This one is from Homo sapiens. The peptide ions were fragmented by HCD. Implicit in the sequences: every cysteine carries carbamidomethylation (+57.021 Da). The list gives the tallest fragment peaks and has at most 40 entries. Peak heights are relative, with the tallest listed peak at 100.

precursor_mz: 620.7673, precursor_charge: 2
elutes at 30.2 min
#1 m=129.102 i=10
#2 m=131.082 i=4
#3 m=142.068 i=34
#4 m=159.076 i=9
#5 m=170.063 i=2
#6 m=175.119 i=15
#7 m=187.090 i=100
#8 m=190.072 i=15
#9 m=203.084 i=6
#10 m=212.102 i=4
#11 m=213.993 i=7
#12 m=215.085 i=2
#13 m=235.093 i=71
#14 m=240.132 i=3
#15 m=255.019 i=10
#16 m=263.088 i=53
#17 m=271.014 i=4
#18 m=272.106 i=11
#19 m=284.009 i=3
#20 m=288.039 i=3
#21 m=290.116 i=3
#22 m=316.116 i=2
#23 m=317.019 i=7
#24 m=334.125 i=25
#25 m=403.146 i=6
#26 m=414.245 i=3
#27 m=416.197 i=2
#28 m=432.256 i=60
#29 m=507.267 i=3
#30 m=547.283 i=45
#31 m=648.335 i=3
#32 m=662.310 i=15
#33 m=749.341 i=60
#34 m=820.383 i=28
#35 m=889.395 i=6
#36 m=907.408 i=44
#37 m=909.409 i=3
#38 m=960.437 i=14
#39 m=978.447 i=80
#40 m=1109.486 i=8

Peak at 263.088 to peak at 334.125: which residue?
The distance between the peaks is 71.037, which fits the residue mass of alanine (A), 71.037.

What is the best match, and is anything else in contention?
MMASASDDGTVR (99%)

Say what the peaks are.
131.08	int(AS-CO)
159.08	int(AS)
175.12	y1
203.08	int(MA)
235.09	a2
263.09	b2
272.11	int(MAS-H2O)
290.12	int(MAS)
316.12	b3-H2O
334.13	b3
403.15	b4-H2O
414.25	y4-H2O
432.26	y4
547.28	y5
662.31	y6
749.34	y7
820.38	y8
889.40	y9-H2O
907.41	y9
960.44	y10-H2O
978.45	y10
1109.49	y11